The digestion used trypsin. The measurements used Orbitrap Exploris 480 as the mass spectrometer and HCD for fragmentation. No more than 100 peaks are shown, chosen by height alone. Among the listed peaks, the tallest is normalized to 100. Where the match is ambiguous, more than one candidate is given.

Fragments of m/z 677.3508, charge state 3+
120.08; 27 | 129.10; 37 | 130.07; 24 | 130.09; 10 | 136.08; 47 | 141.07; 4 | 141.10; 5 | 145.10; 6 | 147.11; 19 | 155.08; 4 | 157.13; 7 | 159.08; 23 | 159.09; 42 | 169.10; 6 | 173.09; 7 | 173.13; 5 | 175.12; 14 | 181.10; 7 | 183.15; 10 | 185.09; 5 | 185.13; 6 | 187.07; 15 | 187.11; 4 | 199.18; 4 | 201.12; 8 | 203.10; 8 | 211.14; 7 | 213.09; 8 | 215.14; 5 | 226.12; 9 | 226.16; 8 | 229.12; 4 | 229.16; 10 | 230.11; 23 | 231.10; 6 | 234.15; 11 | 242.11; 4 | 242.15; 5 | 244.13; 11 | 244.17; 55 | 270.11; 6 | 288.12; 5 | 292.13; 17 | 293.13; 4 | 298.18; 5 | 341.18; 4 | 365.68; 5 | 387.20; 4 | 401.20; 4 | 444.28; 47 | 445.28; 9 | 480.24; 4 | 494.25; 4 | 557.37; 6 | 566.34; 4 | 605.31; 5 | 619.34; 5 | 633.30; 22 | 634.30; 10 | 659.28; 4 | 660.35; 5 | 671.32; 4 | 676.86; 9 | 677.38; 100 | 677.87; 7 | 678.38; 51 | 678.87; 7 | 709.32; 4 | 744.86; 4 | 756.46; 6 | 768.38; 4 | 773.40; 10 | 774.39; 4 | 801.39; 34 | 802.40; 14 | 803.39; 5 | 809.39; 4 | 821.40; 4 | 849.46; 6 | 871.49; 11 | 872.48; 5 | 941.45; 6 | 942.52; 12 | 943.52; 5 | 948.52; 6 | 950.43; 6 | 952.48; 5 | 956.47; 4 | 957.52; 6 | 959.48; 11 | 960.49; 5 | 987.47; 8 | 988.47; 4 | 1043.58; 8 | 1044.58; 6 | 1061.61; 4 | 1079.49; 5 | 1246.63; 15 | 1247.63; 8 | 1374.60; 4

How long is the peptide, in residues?
18 residues long.

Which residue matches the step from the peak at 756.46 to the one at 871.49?
Here the gap is 115.03, a match for aspartate (D) with its residue mass of 115.03.

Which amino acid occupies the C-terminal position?
Lysine, symbol K.

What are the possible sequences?
SREPYPAWTADAQIPLSK (99%)

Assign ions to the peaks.
y1: 147.11
y2: 234.15
y4: 444.28
y5: 557.37
y7: 756.46
y8: 871.49
y9: 942.52
y10: 1043.58
b5: 633.30
b6++: 365.68
b7: 801.39
b7++: 401.20
b8: 987.47
y1-H2O: 129.10
y1-NH3: 130.09
a5: 605.31
a7: 773.40
a8: 959.48
PLS internal: 298.18
Imm-Y: 136.08
Imm-W: 159.09
y4 isotope: 445.28
b5 isotope: 634.30
b7 isotope: 802.40
b7 2nd isotope: 803.39
y9 isotope: 943.52
a8 isotope: 960.49
b8 isotope: 988.47
y10 isotope: 1044.58

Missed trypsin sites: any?
1 missed: after R2.

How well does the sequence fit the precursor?
Taking 677.3496 as the calculated m/z, the error equals +1.8 ppm.

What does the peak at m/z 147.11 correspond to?
The signal at m/z 147.11 is annotated y1: the last residue (K), charge 1+.